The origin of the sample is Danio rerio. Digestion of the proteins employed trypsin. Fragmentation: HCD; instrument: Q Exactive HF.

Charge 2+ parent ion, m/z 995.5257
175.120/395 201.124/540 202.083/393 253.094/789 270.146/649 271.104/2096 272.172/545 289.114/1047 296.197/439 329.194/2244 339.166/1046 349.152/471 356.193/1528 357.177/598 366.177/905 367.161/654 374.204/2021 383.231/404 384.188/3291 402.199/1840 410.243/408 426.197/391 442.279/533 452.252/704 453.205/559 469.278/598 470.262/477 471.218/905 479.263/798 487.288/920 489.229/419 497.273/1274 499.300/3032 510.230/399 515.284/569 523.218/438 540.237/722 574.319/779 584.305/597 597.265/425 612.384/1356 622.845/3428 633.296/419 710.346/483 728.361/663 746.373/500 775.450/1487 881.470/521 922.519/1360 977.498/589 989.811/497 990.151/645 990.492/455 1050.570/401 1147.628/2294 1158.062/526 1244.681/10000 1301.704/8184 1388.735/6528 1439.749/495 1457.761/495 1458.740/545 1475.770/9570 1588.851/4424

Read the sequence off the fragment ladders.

The precursor, m/z 995.5257 with charge state 2+, has neutral mass 1989.037 Da.

Take water plus a proton (19.018) as the start and read the y series from the C-terminus:
y1 175.120: +156.102 = R
y2 272.172: +97.052 = P
y3 329.194: +57.022 = G
y4 442.279: +113.085 = L/I
y5 499.300: +57.021 = G
y6 612.384: +113.084 = L/I
y7 775.450: +163.066 = Y
y8 922.519: +147.069 = F
y9 1050.570: +128.051 = Q
y10 1147.628: +97.058 = P
y11 1244.681: +97.053 = P
y12 1301.704: +57.023 = G
y13 1388.735: +87.031 = S
y14 1475.770: +87.035 = S
y15 1588.851: +113.081 = L/I
Spacing between the final y ion and MH+: 401.19 = a gap (residues unknown)

b ladder, starting at 1.007 for a proton, read from the N-terminus:
b? 202.083: +201.076 = possibly N + S (order not shown)
b? 289.114: +87.031 = S
b? 402.199: +113.085 = L/I
b? 515.284: +113.085 = L/I
b? 746.373: +231.089 = a gap (residues unknown)

Partial sequence: {201.076}SLLSSGPPQFYLGLGPR. Leu and Ile weigh the same, so both are written L.

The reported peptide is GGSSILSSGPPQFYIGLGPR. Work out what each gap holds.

GGS weighs 201.075, for the gap of 201.076.
Whole peptide: calculated 1989.032 Da, measured 1989.037.

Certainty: very strong, 99%
Explained peaks: 175.120 (y1), 201.124 (internal SI), 202.083 (b3), 271.104 (b4-H2O), 272.172 (y2), 289.114 (b4), 329.194 (y3), 339.166 (internal SGPP), 374.204 (a5), 384.188 (b5-H2O), 402.199 (b5), 442.279 (y4), 487.288 (a6), 497.273 (b6-H2O), 499.300 (y5), 515.284 (b6), 574.319 (y10^2), 584.305 (b7-H2O), 612.384 (y6), 622.845 (y11^2), 728.361 (b9-H2O), 746.373 (b9), 775.450 (y7), 922.519 (y8), 1050.570 (y9), 1147.628 (y10), 1244.681 (y11), 1301.704 (y12), 1388.735 (y13), 1457.761 (y14-H2O), 1458.740 (y14-NH3), 1475.770 (y14), 1588.851 (y15)